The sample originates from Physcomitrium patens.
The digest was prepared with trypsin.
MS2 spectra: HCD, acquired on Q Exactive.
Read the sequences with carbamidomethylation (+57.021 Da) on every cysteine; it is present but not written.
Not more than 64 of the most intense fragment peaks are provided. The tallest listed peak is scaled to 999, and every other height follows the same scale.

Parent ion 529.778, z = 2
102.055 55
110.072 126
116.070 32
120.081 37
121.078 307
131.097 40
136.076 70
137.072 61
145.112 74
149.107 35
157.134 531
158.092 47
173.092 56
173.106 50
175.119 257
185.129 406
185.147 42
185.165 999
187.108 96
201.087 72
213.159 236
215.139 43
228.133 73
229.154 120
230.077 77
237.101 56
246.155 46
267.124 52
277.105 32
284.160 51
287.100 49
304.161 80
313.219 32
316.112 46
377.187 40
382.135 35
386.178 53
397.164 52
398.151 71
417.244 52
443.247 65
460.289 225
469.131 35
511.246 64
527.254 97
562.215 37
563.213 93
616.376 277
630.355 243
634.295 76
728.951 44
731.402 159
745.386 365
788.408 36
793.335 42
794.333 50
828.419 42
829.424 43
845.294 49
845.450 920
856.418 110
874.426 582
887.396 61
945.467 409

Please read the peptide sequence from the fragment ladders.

The precursor at m/z 529.778, charge 2+, has a neutral mass of 1057.541 Da.

From the C-terminus, the y series, with water plus one proton (19.018) as its origin:
y1 175.119: +156.101 = R
y2 304.161: +129.042 = E
y3 417.244: +113.083 = L/I
y5 630.355: +213.111 = a gap, perhaps G + R, or N + V
y6 745.386: +115.031 = D
y7 874.426: +129.040 = E
y8 945.467: +71.041 = A
From the last y ion to the whole peptide (MH+): 113.08 = L/I

From these steps alone: LAED<gap 213.111>LER. L is written for L/I.

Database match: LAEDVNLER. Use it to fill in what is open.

Gap 213.111 -> VN (213.111)
Its calculated mass is 1057.540 Da, and the precursor gives 1057.541.

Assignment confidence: 99%
Peak annotations: 175.119 is y1+, 304.161 is y2+, 417.244 is y3+, 630.355 is y5+, 745.386 is y6+, 874.426 is y7+, 945.467 is y8+, 185.129 is b2+, 158.092 is y1-NH3+, 856.418 is y7-H2O+, 157.134 is a2+, 316.112 is internal-AED, 102.055 is imm(E)
Probable second peptide in the scan: VINDGVTIAR, 2+, precursor 529.30. Ions: 213.159 is b2+, 246.155 is y2+, 460.289 is y4+, 616.376 is y6+, 731.402 is y7+, 845.450 is y8+